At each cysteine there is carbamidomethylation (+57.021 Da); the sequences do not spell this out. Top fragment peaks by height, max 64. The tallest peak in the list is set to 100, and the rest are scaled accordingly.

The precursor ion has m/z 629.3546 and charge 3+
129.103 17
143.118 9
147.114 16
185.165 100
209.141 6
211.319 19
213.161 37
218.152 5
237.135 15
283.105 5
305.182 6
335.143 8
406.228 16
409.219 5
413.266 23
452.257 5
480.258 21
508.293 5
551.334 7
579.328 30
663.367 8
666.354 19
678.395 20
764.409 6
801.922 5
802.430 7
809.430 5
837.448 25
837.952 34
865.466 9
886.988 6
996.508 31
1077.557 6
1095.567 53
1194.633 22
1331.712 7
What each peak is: y1+ +K at 147.11, y2+ +A at 218.15, y3+ +S at 305.18, y4+ +T at 406.23, y7+ +GTV at 663.37, y8+ +T at 764.41, y9+ +T at 865.47, y10+ +M at 996.51, y11+ +V at 1095.57, y12+ +V at 1194.63, y13+ +H at 1331.71, y13++ at 666.35, y16++ +TGI at 801.92, y17++ +A at 837.45, y18++ +V at 886.99, b2+ +IV at 213.16, y1-H2O+ at 129.10, y11-H2O+ at 1077.56, a2+ at 185.17, internal HV-CO at 209.14, internal HV at 237.14, internal TGIH at 409.22, y16++ M+1 at 802.43, y17++ M+1 at 837.95
Hits:
  IVATGIHVVMTTGTVTSAK (very strong, 99%)
Calculated monoisotopic mass: 1885.0343 Da
Share of listed intensity explained: 75%
Observed mass: 1885.042 Da

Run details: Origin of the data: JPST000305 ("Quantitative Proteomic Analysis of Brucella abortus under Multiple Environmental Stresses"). organism=Brucella abortus. Sample conditions: strain: 104-M; material: cells. Proteolytic enzyme: trypsin. The data come from Q Exactive.